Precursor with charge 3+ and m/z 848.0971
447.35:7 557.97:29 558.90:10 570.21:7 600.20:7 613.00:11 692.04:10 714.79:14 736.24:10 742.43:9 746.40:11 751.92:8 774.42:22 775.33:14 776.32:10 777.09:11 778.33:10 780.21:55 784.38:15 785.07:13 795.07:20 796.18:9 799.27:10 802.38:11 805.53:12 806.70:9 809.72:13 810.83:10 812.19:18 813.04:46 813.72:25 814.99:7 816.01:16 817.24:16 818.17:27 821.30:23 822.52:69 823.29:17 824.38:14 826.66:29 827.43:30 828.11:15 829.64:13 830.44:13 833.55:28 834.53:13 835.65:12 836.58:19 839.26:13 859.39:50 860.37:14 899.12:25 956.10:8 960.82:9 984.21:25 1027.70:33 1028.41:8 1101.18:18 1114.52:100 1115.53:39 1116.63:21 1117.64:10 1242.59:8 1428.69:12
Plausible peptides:
1) FGHFSGIIPDGATQPEINTLHYK (confidence 0.65)
2) FGHFSGIIPDGATQPEINTIHYK (confidence 0.30)
I/L variants: identical fragment masses.
Neutral mass: 2541.269 Da
Annotated peaks for the leading candidate:
y_3 447.35
y_9 1114.52
y_9++ 557.97
y_10 1242.59
y_13++ 736.24
y_16++ 899.12
y_18++ 984.21
y_19++ 1027.70
y_20++ 1101.18
y_21+++ 780.21
b_7 746.40
b_8 859.39
b_12++ 600.20
b_14 1428.69
b_14++ 714.79
b_16++ 828.11
b_8 isotope 860.37
y_9 isotope 1115.53

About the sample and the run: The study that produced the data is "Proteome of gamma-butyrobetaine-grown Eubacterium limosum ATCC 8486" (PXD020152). This one is from Eubacterium limosum. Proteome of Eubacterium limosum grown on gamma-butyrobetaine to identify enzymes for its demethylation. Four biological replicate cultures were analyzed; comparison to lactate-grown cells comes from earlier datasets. Experimental condition: strain: ATCC 8486; genome: CP019962.1; material: cells; treatment: gamma-butyrobetaine as growth substrate; dose: 50 mM; medium: defined anaerobic low salt medium. The protease used was trypsin. Mass spectrometer used: Orbitrap Fusion. Fragments were measured at unit resolution, so match them within 0.5 m/z.